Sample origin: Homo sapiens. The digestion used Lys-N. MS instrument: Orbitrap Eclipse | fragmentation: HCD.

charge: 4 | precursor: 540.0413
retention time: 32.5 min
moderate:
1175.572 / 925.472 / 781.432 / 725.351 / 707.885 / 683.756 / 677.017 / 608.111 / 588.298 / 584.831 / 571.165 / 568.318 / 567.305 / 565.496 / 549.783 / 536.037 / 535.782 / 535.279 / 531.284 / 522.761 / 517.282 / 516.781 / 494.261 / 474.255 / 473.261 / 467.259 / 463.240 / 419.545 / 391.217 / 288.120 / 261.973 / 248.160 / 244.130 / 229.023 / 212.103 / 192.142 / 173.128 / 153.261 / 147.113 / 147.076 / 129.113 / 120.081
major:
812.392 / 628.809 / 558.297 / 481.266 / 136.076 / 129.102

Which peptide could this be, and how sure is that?
KLARASGNYATVISHNPETK
Estimated probability: 0.99

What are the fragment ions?
y(1)-H2O at 129.102 | imm. R at 129.113 | imm. Y at 136.076 | y(1) at 147.113 | internal NP at 212.103 | y(2) at 248.160 | b(8)-NH3(2+) at 391.217 | y(8)(2+) at 463.240 | y(4) at 474.255 | b(9)(2+) at 481.266 | b(10)(2+) at 516.781 | b(10)(2+) isotope at 517.282 | prec-NH3(4+) at 535.782 | prec-NH3(4+) isotope at 536.037 | b(11)-H2O(2+) at 558.297 | b(11)(2+) at 567.305 | y(5) at 588.298 | y(19)(3+) at 677.017 | b(14)-H2O(2+) at 707.885 | y(6) at 725.351 | b(8)-NH3 at 781.432 | y(7) at 812.392 | y(8) at 925.472

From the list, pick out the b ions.
b9, b10 and b11.